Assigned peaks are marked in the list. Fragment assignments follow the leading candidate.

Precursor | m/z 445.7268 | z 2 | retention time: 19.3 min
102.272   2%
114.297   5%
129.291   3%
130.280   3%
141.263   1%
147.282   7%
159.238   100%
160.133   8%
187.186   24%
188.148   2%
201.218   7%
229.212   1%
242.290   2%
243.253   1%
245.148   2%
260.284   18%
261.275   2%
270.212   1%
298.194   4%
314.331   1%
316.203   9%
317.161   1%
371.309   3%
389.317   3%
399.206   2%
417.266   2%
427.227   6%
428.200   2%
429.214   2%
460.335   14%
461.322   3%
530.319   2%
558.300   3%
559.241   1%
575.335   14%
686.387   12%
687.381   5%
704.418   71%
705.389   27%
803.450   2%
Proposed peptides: {"SVEDAEIK": "weak, 60%"}
Measured neutral mass: 889.439 Da

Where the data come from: Sample conditions: run type: standard. Fragmentation | HCD. Sample: chemically synthesised peptides.